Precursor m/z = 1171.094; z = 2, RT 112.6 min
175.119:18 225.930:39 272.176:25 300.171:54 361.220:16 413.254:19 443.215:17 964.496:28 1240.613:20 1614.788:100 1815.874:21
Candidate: LWINSLGTDTYINNLFDSVR 0.90
PTMs: none; Molecular formula: C106H161N27O33; Monoisotopic mass: 2340.1750 Da; Matched intensity: 78%; Bond coverage: 7 of 19; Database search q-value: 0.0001; Protein: Calponin-homology (CH) domain-containing protein (LOC101258169, A0A3Q7HAK8); Protein positions: 402-421; Protein's organism: Solanum lycopersicum; Order not shown by the fragments: L1-W2, N4-L6, G7-T10, Y11-I12, N13-D17, S18-V19
Fragment assignments: y(1) (175.119); a(2) (272.176); b(2) (300.171); y(3) (361.220); b(3) (413.254); y(8) (964.496); y(10) (1240.613); y(14) (1614.788)

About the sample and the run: The sample originates from Solanum lycopersicum. Sample conditions: strain: Micro-Tom; material: stamens from 10 mm floral buds. The digest was prepared with trypsin. Data were collected on Q Exactive.